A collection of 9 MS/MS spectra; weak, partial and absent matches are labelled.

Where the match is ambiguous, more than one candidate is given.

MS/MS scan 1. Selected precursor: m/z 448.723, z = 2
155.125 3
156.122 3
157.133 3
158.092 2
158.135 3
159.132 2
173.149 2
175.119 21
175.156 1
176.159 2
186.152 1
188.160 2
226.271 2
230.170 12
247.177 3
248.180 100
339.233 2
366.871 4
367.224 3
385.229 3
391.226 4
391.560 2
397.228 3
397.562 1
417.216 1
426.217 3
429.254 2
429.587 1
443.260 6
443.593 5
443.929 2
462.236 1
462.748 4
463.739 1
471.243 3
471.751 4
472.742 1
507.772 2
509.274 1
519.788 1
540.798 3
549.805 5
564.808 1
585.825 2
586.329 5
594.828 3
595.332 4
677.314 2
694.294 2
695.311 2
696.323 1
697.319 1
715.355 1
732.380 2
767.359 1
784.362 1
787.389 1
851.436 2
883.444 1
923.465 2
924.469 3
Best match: none found

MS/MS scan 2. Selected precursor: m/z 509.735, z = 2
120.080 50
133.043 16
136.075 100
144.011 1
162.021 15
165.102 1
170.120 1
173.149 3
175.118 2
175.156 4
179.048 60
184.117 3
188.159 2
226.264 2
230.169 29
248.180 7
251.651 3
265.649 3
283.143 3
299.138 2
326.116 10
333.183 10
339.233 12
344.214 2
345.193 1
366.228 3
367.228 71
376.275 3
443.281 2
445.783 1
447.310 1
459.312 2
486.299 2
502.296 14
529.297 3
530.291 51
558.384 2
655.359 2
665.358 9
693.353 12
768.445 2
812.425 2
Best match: not identified

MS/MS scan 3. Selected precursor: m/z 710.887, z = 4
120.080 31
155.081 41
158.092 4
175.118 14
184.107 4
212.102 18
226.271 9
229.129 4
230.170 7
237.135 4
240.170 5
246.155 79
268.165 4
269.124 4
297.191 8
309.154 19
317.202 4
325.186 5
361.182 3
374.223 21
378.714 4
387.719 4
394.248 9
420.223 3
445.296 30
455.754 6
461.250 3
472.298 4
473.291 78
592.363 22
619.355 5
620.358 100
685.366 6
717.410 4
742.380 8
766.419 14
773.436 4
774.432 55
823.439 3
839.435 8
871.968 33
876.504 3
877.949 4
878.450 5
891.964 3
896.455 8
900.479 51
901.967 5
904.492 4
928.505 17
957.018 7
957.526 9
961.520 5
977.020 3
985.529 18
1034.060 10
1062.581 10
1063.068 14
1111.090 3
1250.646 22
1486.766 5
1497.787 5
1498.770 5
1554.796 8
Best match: not identified

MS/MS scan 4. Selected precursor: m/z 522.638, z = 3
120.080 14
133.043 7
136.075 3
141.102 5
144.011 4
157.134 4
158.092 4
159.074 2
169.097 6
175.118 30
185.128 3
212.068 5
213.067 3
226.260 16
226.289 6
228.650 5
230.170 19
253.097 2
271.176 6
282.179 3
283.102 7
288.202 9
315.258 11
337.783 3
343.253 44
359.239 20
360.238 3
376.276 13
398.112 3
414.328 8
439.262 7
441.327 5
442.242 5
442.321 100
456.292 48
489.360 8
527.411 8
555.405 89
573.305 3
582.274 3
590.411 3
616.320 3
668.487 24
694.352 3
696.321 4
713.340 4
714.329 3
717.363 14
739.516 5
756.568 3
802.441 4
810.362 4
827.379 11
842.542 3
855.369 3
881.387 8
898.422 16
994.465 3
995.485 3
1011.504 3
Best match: unidentified

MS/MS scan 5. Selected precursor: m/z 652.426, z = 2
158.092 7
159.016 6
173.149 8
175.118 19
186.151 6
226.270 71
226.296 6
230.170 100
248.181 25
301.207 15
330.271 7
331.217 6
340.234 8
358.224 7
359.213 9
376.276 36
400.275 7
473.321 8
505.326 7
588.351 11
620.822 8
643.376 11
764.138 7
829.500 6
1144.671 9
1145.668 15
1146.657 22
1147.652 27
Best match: unassigned

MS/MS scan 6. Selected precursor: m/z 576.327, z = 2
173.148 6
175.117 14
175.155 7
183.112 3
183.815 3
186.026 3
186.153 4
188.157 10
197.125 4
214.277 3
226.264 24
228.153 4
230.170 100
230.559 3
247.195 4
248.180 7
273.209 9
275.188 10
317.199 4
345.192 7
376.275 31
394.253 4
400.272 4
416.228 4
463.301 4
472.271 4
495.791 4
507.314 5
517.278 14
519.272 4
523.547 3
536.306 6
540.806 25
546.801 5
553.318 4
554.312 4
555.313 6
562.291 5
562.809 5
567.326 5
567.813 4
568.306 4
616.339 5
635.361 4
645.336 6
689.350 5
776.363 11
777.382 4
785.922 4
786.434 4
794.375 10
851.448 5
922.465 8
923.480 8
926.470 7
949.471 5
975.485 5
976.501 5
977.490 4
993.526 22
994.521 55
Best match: no reliable match

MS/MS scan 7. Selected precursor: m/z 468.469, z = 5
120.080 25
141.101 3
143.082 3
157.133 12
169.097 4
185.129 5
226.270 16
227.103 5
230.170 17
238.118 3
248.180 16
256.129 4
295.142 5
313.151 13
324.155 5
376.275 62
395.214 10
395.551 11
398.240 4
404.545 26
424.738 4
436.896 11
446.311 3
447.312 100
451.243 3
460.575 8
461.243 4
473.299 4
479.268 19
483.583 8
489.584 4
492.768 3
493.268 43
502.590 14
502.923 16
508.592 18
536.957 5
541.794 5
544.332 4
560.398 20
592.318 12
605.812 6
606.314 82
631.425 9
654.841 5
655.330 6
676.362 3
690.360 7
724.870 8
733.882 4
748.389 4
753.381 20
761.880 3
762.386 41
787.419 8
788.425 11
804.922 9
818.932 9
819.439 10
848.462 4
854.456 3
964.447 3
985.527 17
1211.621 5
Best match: no confident match

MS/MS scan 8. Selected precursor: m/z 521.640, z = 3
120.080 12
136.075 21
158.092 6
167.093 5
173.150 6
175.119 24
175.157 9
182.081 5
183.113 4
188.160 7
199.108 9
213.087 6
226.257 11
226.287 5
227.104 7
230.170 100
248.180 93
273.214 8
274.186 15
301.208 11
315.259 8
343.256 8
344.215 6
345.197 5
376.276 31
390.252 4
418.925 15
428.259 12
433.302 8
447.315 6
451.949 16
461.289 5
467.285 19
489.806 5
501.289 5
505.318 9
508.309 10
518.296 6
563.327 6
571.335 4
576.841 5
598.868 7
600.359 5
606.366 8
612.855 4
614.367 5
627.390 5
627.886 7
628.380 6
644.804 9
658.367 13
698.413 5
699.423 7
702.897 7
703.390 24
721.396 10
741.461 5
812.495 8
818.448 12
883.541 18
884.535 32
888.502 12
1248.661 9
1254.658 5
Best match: no reliable match

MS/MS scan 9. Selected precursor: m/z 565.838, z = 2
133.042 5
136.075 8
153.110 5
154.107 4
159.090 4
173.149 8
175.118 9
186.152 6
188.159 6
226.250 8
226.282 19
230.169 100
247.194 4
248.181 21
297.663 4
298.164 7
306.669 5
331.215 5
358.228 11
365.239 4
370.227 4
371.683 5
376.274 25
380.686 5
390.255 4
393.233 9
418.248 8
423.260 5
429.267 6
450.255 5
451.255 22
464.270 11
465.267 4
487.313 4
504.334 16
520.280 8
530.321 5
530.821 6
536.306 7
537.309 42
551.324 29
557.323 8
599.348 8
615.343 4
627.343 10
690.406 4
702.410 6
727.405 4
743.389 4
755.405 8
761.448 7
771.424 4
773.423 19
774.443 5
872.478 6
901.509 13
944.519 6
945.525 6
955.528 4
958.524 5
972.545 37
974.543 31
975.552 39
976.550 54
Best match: [TMT6plex]-QARQSRR - 0.40 / another sequence or form - 0.60
Annotated peaks: tag ion = 230.169, b1 = 358.228, y1 = 175.118, y3 = 418.248, precursor-NH3 2+ = 557.323, b2 = 429.267, y5 = 702.410, y2 = 331.215

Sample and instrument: In terms of species, the sample is from Homo sapiens. Recorded for this sample: strain: SaOS-2; material: osteosarcoma cells; tmt mix: MST4 overexpression and empty vector control, three replicates each. enzyme=trypsin. How were the spectra acquired? On Orbitrap Fusion, using HCD.